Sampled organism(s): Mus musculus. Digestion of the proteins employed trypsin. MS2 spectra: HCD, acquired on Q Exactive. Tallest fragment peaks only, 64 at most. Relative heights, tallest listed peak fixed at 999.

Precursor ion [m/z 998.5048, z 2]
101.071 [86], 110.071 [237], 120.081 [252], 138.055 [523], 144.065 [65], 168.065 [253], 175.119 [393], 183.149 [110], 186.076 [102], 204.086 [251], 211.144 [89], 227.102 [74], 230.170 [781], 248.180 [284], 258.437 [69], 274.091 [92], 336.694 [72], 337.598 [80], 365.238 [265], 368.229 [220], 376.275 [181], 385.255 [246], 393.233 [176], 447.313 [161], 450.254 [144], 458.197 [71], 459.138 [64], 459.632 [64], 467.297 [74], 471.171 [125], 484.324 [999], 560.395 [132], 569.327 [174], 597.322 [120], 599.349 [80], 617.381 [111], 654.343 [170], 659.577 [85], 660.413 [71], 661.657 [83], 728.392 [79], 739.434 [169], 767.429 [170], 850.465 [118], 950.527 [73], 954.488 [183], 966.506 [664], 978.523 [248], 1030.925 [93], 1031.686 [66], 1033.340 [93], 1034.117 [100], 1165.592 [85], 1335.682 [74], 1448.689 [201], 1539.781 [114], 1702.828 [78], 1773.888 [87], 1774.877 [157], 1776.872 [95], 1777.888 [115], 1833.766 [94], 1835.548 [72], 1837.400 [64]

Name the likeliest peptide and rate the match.
(+229.16)-YGFGLM(+15.99)QPEEDVPIR
ID confidence: near certain, 99%

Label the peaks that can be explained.
484.324 (y4), 230.170 (whole tag), 966.506 (precursor-CH4SO++), 175.119 (y1), 365.238 (a1), 120.081 (imm(F)), 978.523 (b7-CH4SO), 385.255 (y3), 368.229 (y3-NH3), 1448.689 (b11-CH4SO), 954.488 (y8), 393.233 (b1), 569.327 (a3), 654.343 (b4), 767.429 (b5), 739.434 (a5), 450.254 (b2), 471.171 (int(PEED)), 597.322 (b3), 850.465 (b6-CH4SO), 1539.781 (y14-CH4SO), 101.071 (imm(Q)), 599.349 (y5), 728.392 (y6), 467.297 (y4-NH3), 1335.682 (y12-CH4SO)

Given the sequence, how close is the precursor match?
-1.2 ppm, based on a calculated m/z of 998.5060.